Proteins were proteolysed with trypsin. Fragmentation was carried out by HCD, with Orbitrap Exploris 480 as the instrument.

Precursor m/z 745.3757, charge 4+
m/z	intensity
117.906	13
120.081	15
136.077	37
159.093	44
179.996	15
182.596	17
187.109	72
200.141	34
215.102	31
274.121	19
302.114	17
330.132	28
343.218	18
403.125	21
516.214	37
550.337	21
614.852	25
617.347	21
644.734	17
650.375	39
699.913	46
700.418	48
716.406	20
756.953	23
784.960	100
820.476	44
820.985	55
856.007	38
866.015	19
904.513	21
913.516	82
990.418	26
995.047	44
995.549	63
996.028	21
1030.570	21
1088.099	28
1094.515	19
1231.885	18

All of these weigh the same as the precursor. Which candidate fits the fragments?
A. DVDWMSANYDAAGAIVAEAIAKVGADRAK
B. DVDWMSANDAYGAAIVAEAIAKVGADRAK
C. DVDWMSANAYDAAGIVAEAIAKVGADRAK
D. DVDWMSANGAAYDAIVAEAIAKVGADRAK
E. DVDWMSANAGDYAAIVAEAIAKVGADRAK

Selected: C, DVDWMSANAYDAAGIVAEAIAKVGADRAK.

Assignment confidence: 99%
Ions assigned: 136.077 [immonium Y], 159.093 [immonium W], 187.109 [a2], 200.141 [y2-H2O], 215.102 [b2], 274.121 [int DW-CO], 302.114 [int DW], 330.132 [b3], 516.214 [b4], 550.337 [y11²⁺], 614.852 [y12²⁺], 617.347 [y6], 650.375 [y13²⁺], 699.913 [y14²⁺], 700.418 [y14²⁺+i], 716.406 [y7], 784.960 [y16²⁺], 820.476 [y17²⁺], 820.985 [y17²⁺+i], 856.007 [y18²⁺], 904.513 [y19-H2O²⁺], 913.516 [y19²⁺], 990.418 [b9], 995.047 [y20²⁺], 995.549 [y20²⁺+i], 1030.570 [y21²⁺]